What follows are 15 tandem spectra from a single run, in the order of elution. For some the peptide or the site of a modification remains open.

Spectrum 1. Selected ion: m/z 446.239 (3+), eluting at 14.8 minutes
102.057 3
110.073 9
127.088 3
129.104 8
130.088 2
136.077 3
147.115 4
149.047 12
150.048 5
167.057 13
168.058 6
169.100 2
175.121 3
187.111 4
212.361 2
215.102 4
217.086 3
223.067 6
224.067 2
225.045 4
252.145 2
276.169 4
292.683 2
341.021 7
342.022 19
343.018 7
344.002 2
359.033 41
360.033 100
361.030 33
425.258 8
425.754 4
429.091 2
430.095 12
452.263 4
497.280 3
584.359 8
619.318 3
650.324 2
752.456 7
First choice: VDESGPPAPSKPR (prob. 90%)
Modifications: none
Calculated monoisotopic mass: 1335.6783 Da
Bonds covered: 7 of 12
Annotation: 175.121 [y_1], 584.359 [y_5], 292.683 [y_5++], 752.456 [y_7], 425.258 [y_8++], 497.280 [y_10++], 619.318 [y_12++], 215.102 [b_2], 187.111 [a_2], 102.057 [immonium E]

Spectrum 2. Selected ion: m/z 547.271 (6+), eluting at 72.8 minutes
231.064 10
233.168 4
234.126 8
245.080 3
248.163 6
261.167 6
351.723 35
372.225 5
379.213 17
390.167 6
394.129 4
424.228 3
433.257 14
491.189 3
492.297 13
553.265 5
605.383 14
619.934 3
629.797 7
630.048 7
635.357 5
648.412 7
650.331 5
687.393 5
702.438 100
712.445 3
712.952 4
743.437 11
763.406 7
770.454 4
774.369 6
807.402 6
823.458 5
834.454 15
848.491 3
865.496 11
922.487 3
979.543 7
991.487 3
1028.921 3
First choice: FLYEPLPVESHLDHC[+57.0215]MHDHFNAEIVTK (prob. 60%)
Annotation: 248.163 [y_2], 261.167 [b_2], 424.228 [b_3], 553.265 [b_4], 650.331 [b_5], 763.406 [b_6], 379.213 [y_7-NH3++], 233.168 [a_2]

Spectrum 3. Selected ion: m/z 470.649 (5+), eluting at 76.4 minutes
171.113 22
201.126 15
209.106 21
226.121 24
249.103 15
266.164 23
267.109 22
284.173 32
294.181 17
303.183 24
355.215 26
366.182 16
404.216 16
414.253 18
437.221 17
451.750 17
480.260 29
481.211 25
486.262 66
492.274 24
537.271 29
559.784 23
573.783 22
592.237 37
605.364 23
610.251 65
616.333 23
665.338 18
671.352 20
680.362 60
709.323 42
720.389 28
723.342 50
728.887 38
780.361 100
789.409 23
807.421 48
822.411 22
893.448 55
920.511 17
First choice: SIGEDVYEKPISELDRLEEK (prob. 90%)
Modifications: none
Calculated monoisotopic mass: 2348.1747 Da
Bonds covered: 5 of 19
Annotation: 789.409 [y_6], 451.750 [y_7++], 559.784 [y_9++], 616.333 [y_10++], 201.126 [b_2], 720.389 [y_12-NH3++]

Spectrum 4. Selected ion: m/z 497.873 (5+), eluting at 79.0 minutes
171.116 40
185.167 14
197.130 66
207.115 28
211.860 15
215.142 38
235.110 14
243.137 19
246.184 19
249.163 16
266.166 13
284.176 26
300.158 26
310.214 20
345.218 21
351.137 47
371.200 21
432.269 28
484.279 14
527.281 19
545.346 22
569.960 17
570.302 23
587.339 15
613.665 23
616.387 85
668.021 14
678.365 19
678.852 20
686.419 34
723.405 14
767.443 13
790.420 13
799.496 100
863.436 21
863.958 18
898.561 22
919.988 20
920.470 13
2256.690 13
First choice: GIELAYLEQLHGQHEAWLIHK (prob. 90%)
Modifications: none
Calculated monoisotopic mass: 2484.2914 Da
Bonds covered: 8 of 20
Annotation: 284.176 [y_2], 767.443 [y_6], 678.365 [y_11++], 863.436 [y_14++], 919.988 [y_15++], 613.665 [y_15+++], 668.021 [y_16+++], 171.116 [b_2], 300.158 [b_3], 484.279 [b_5], 266.166 [y_2-H2O], 790.420 [y_13-NH3++]

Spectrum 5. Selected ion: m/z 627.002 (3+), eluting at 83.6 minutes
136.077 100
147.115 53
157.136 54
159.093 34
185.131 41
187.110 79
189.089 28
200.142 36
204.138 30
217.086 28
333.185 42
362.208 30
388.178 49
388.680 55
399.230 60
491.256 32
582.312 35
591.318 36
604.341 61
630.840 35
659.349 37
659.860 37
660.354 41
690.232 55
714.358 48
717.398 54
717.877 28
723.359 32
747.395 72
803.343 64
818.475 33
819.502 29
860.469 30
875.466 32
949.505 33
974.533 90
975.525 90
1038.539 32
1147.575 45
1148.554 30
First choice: SSTGILSLTFHTDMAVAK (prob. 60%)
Annotation: 147.115 [y_1], 860.469 [b_9]

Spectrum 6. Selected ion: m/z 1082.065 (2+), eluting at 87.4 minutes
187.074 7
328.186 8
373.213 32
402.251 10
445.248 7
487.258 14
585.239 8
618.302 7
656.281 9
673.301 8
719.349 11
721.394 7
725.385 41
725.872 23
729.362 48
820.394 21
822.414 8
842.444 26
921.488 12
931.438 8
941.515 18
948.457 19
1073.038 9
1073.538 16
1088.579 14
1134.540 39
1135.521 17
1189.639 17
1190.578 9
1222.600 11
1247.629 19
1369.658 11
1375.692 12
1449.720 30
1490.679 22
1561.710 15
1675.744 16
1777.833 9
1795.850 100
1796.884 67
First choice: REEEEFNTGPLSVLTQSVK (prob. 60%) / DFAGIQVGKLADLEQEQSSK (prob. 15%)
More than one sequence is compatible with the scan.
Annotation (best match): 1073.038 [precursor-H2O++], 1073.538 [precursor-NH3++]

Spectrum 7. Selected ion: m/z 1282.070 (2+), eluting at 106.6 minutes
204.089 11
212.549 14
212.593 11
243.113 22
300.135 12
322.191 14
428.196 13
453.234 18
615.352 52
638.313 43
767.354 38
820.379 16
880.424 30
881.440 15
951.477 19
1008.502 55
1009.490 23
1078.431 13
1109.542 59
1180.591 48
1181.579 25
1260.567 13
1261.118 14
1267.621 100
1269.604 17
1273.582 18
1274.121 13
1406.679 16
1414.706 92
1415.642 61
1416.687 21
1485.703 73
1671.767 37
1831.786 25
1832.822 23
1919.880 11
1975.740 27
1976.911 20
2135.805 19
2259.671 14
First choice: NQGQC[+57.0215]GSC[+57.0215]WAFSATGALEGQMFR (prob. 99%)
Modifications: carbamidomethylation on C5 and carbamidomethylation on C8
Calculated monoisotopic mass: 2562.0838 Da
Bonds covered: 16 of 22
Annotation: 322.191 [y_2], 453.234 [y_3], 638.313 [y_5], 767.354 [y_6], 880.424 [y_7], 951.477 [y_8], 1008.502 [y_9], 1109.542 [y_10], 1180.591 [y_11], 1267.621 [y_12], 1414.706 [y_13], 1485.703 [y_14], 1671.767 [y_15], 243.113 [b_2], 300.135 [b_3], 428.196 [b_4]

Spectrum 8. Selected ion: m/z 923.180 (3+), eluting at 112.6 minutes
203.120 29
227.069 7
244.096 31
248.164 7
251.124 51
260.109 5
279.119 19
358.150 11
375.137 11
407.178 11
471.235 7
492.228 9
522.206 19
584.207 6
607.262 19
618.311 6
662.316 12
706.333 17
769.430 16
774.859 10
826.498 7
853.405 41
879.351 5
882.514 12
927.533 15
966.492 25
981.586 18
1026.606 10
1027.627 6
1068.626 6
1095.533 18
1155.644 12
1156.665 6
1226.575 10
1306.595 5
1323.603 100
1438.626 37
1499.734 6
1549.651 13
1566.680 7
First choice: TGVAVARAVGSVTVYYEVAGHLRTYK (prob. 60%)
Annotation: 1499.734 [y_12], 882.514 [b_10], 1068.626 [b_12], 927.533 [y_8-H2O], 1155.644 [y_10-H2O]

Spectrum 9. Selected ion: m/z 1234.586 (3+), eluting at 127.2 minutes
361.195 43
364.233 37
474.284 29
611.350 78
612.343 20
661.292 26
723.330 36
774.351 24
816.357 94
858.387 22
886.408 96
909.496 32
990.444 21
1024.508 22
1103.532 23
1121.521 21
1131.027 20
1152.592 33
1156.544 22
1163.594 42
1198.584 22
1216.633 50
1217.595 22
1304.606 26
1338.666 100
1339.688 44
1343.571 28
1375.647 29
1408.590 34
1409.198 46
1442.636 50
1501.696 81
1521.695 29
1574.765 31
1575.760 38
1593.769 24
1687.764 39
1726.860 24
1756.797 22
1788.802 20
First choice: LHLDEDYPC[+57.0215]SLVGNWNTWYGEQDQAVHLWR (prob. 90%)
Modifications: carbamidomethylation on C9
Calculated monoisotopic mass: 3700.6794 Da
Bonds covered: 12 of 29
Annotation: 361.195 [y_2], 474.284 [y_3], 611.350 [y_4], 909.496 [y_7], 1152.592 [y_9], 1338.666 [y_11], 1501.696 [y_12], 364.233 [b_3], 723.330 [b_6], 886.408 [b_7], 1343.571 [b_11], 1442.636 [b_12], 1121.521 [y_18-H2O++]

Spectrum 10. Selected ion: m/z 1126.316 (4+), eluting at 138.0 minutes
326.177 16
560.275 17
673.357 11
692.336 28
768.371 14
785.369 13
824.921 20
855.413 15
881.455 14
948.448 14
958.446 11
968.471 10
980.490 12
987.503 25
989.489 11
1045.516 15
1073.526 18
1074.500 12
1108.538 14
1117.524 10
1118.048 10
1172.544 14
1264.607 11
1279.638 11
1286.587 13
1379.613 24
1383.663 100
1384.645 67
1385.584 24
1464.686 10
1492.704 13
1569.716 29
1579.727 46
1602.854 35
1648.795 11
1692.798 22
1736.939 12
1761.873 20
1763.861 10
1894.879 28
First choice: SPIMQGNTEQHQLALISQLC[+57.0215]GSITPEVWPNVDNYELYEK (prob. 90%)
Modifications: carbamidomethylation on C20
Calculated monoisotopic mass: 4501.1570 Da
Bonds covered: 10 of 38
Annotation: 1172.544 [y_9], 1286.587 [y_10], 1383.663 [y_11], 692.336 [y_11++], 1569.716 [y_12], 785.369 [y_12++], 1894.879 [y_15], 958.446 [b_9], 1464.686 [b_13], 768.371 [b_14++], 1648.795 [b_15], 824.921 [b_15++], 1761.873 [b_16], 881.455 [b_16++], 1118.048 [y_19-H2O++], 980.490 [b_18-NH3++], 1763.861 [b_32-H2O++]

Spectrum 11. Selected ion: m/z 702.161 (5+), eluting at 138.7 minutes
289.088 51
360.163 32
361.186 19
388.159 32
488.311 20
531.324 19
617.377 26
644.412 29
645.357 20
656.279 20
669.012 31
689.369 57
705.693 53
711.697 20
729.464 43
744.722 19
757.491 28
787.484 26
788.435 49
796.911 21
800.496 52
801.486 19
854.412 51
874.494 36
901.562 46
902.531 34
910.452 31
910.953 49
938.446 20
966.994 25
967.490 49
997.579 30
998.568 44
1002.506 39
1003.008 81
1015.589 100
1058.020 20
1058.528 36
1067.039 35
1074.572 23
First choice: MALIQM[+15.9949]GSVEEAVQALIDLHNHDLGENHHLR (prob. 50%) / M[+15.9949]ALIQMGSVEEAVQALIDLHNHDLGENHHLR (prob. 10%)
Positional isomers that this scan does not fully resolve.
Annotation (best match): 910.452 [y_15++], 966.994 [y_16++], 1002.506 [y_17++], 1058.020 [y_18-NH3++], 910.953 [y_15++ 13C], 967.490 [y_16++ 13C], 1003.008 [y_17++ 13C], 1058.528 [y_18-NH3++ 13C]

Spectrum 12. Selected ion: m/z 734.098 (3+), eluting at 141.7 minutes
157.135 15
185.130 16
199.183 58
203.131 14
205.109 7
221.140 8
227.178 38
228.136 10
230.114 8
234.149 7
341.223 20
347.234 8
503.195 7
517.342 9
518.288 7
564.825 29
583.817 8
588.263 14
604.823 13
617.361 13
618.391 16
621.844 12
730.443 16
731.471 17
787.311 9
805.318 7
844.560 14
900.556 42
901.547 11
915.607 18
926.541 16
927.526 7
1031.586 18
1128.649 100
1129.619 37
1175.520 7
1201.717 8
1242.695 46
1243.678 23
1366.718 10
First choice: ALAMTALDVIFKPELLEGIR (prob. 60%)
Annotation: 926.541 [y_8], 1201.717 [y_10], 185.130 [b_2], 157.135 [a_2]

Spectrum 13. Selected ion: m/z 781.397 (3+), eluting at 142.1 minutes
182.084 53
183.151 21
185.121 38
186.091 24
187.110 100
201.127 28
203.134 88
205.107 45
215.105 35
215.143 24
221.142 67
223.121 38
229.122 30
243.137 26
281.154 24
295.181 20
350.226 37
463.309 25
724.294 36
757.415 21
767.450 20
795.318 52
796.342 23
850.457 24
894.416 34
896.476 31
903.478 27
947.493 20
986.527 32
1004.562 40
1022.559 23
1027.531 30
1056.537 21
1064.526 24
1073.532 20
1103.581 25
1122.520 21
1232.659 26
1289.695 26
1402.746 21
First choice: DVAGC[+57.0215]EEAKLEIMEFVNFLK (prob. 60%)
Annotation: 767.450 [y_6], 896.476 [y_7], 1027.531 [y_8], 1064.526 [y_18++], 215.105 [b_2], 187.110 [a_2]

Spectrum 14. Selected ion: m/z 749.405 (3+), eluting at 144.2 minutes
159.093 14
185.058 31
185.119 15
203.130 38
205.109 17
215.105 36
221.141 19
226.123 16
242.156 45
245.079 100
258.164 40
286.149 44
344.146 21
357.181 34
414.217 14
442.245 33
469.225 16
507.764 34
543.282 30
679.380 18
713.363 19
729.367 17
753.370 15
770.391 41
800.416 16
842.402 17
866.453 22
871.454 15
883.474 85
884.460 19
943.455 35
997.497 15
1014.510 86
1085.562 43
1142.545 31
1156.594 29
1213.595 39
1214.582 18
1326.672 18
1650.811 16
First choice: LQPGSLPQVLAQATEMLYMR (prob. 90%)
Modifications: none
Calculated monoisotopic mass: 2245.1599 Da
Bonds covered: 10 of 19
Annotation: 469.225 [y_3], 357.181 [y_5++], 842.402 [y_6], 943.455 [y_7], 1142.545 [y_9], 1213.595 [y_10], 1326.672 [y_11], 713.363 [y_12++], 1650.811 [y_14], 242.156 [b_2]

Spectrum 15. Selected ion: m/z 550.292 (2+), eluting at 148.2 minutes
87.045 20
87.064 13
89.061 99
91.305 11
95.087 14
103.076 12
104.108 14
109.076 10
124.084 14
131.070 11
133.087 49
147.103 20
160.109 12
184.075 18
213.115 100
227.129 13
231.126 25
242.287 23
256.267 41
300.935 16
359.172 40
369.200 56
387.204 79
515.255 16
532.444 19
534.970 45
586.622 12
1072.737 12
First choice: RTENGVGNPR (prob. 60%)
Annotation: 387.204 [b_3]

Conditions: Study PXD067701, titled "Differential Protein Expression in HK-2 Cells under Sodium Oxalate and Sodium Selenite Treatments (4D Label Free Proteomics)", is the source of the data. The analysed material came from Homo sapiens. Recorded for this sample: strain: HK-2; material: cells; treatment: sodium oxalate. Peptides were produced with trypsin as the protease. Fragmentation by HCD; spectra measured on Q Exactive.